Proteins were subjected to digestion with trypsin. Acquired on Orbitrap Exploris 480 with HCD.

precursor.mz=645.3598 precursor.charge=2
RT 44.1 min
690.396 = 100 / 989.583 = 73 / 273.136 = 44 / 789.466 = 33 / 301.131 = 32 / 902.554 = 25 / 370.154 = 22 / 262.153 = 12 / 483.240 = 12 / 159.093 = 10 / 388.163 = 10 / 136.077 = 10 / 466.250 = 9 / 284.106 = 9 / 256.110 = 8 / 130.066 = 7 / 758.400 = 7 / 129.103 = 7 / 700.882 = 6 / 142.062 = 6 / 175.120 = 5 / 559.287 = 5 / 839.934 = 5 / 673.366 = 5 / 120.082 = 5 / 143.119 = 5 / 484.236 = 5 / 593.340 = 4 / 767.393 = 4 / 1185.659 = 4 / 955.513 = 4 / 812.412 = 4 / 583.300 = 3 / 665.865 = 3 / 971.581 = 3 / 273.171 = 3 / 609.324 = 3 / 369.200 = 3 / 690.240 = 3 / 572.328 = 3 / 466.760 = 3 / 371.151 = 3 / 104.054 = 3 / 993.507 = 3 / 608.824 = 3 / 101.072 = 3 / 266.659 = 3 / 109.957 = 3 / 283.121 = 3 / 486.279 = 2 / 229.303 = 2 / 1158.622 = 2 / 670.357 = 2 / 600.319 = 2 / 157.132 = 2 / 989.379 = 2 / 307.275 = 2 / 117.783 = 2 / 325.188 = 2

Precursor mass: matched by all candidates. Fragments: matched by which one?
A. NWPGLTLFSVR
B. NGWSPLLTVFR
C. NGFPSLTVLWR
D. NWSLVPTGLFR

Answer: D (NWSLVPTGLFR). Per candidate, the matched b and y ions number 3 for A, 1 for B, 3 for C and 9 for D.

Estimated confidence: 0.99
Peaks accounted for: y6 = 690.396 | y9 = 989.583 | a2 = 273.136 | y7 = 789.466 | b2 = 301.131 | y8 = 902.554 | b3-H2O = 370.154 | b4-H2O = 483.240 | Imm-W = 159.093 | b3 = 388.163 | b2-NH3 = 284.106 | y1 = 175.120 | y6-NH3 = 673.366 | Imm-F = 120.082 | y5 = 593.340 | y9-H2O = 971.581 | b2-H2O = 283.121 | b5 = 600.319